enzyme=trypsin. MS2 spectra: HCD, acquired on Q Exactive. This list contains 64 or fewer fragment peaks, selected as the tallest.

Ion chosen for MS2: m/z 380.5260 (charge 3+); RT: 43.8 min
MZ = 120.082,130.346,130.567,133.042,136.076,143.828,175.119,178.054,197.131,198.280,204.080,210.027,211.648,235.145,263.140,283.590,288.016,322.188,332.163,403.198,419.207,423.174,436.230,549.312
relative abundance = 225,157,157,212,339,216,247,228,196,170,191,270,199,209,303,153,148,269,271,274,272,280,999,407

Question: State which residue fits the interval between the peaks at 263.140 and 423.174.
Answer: It works out to 160.034, which fits cysteine (C) with carbamidomethylation (residue mass 160.031).

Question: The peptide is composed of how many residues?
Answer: A total of 9 residues.

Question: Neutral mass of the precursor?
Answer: Taking the proton mass 1.00728 off the m/z and then multiplying by 3 gives 1138.556 Da.

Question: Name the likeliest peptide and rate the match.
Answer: VYC[+57.0215]APLNFR
Confidence: very high, 99%

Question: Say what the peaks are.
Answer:
120.082: imm(F)
133.042: imm(C(cam))
136.076: imm(Y)
175.119: y1
235.145: a2
263.140: b2
322.188: y2
419.207: y3-NH3
423.174: b3
436.230: y3
549.312: y4

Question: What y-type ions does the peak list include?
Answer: y1, y2, y3 and y4.

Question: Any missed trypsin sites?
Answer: No.

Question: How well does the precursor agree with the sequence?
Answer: Theoretical m/z 380.5271; mass error -2.8 ppm.